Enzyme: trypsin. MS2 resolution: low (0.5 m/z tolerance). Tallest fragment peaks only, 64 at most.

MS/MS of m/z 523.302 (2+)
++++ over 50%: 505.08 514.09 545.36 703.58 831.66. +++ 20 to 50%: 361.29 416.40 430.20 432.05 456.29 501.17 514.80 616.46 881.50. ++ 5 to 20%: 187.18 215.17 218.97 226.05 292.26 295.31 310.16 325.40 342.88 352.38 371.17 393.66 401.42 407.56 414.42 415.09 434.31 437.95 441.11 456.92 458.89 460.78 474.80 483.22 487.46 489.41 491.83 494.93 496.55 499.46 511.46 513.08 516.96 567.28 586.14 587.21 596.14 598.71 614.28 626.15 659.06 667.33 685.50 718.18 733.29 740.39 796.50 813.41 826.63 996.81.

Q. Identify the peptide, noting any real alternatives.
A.
#1 DVQSAIATIK (prob. 0.99)

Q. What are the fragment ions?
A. 187.18 a2, 215.17 b2, 352.38 y7^2+, 361.29 y3, 416.40 y8^2+, 430.20 b4, 432.05 y4, 483.22 b5-18, 501.17 b5, 514.09 p-18^2+, 545.36 y5, 614.28 b6, 616.46 y6, 667.33 b7-18, 685.50 b7 or y7-18, 703.58 y7, 831.66 y8, 881.50 b9-18

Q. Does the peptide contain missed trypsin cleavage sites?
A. No site was missed.

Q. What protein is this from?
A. Tubulin alpha chain (M408DRAFT_328803, A0A0C2XKJ8), residues 326 to 335.